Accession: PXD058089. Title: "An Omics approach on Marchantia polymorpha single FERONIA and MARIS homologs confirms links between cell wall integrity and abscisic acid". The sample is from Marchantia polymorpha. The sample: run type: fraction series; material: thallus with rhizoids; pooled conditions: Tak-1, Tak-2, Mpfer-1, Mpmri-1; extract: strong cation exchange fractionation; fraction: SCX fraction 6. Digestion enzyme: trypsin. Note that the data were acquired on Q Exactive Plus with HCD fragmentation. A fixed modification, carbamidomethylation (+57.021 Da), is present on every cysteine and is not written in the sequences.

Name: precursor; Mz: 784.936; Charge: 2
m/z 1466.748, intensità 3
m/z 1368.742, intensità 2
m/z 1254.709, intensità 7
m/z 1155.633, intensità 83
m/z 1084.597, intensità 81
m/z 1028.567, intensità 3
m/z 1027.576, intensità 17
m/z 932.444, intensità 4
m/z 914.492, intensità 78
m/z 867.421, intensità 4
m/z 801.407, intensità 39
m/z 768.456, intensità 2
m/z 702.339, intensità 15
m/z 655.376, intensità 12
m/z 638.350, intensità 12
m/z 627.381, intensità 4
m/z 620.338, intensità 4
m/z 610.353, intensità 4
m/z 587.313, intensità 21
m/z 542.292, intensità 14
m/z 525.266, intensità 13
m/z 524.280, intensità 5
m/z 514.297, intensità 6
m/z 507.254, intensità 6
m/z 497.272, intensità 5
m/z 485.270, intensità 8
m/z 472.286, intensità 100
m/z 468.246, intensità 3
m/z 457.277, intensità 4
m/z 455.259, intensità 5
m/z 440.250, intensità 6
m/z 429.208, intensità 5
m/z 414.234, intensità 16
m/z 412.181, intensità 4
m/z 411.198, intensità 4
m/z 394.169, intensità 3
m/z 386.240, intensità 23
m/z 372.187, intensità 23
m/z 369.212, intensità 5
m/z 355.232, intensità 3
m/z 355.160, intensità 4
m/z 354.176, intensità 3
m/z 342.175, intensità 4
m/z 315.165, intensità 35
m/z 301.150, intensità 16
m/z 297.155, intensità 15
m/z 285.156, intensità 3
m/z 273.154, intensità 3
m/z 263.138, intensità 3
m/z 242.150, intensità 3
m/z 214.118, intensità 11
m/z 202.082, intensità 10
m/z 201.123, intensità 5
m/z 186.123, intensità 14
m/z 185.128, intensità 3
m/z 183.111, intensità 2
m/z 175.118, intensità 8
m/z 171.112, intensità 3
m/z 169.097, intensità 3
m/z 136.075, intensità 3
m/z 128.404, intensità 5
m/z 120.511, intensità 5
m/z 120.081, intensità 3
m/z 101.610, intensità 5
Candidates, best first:
#1 ISNVAGIIVDDPSLR | 99%
Modifications: none; Formula: C68H117N19O23; Intensity explained: 88%; Bond coverage: 11 of 14; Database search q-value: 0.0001; From protein: ACT domain-containing protein (AXG93_3491s1010, A0A176VPN1); Species: Marchantia polymorpha; Observed mass: 1567.857 Da; Order not shown by the fragments: I1-S2, P12-L14
Explained peaks: 171.112: internal VA, 175.118: y1, 183.111: b2-H2O, 186.123: internal NV-CO, 201.123: b2, 202.082: internal SN, 214.118: internal NV, 242.150: internal AGI, 285.156: internal NVA, 297.155: b3-H2O, 301.150: internal SNV, 315.165: b3, 342.175: internal NVAG, 355.232: internal AGII, 372.187: internal SNVA, 386.240: a4, 414.234: b4, 455.259: y4-NH3, 457.277: a5, 468.246: b5-NH3, 472.286: y4, 485.270: b5, 514.297: a6, 524.280: b6-H2O, 525.266: b6-NH3, 542.292: b6, 587.313: y5, 627.381: a7, 638.350: b7-NH3, 655.376: b7, 702.339: y6, 768.456: b8, 801.407: y7, 914.492: y8, 1027.576: y9, 1084.597: y10, 1155.633: y11, 1254.709: y12, 1368.742: y13